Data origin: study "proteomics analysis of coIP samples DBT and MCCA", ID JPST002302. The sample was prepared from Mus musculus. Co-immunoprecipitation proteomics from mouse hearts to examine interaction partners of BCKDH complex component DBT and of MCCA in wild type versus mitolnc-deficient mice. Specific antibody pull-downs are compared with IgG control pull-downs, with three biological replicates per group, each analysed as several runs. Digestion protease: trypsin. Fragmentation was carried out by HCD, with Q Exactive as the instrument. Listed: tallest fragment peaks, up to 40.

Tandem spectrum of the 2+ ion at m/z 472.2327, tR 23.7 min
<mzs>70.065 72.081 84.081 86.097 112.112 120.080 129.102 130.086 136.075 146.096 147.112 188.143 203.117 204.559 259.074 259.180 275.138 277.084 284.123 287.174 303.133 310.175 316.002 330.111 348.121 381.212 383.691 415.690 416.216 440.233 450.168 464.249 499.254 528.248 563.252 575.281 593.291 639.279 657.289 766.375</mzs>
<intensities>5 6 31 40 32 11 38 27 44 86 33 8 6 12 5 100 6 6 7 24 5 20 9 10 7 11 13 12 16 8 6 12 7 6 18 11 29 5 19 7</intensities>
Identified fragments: immonium K-NH3 = 84.081 | immonium L/I = 86.097 | a1 = 112.112 | immonium F = 120.080 | y1-H2O = 129.102 | y1-NH3 = 130.086 | immonium Y = 136.075 | y1 = 147.112 | int(EM[Oxidation]-H2O) = 259.074 | a2 = 259.180 | int(EM[Oxidation]) = 277.084 | b2 = 287.174 | y2 = 310.175 | int(EM[Oxidation]A-H2O) = 330.111 | int(EM[Oxidation]A) = 348.121 | y3 = 381.212 | b3 = 416.216 | parent-CH4SO++ = 440.233 | y4-CH4SO = 464.249 | b4-CH4SO = 499.254 | y4 = 528.248 | b4 = 563.252 | y5-CH4SO = 593.291 | y5-H2O = 639.279 | y5 = 657.289
Best hit: [Delta:H(2)C(2)]-LFEM[Oxidation]AYK
Estimated confidence: 85%
PTMs: an acetaldehyde adduct on the N-terminus and oxidation on M4
Error: -1.3 ppm
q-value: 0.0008
Precursor neutral mass: 942.451 Da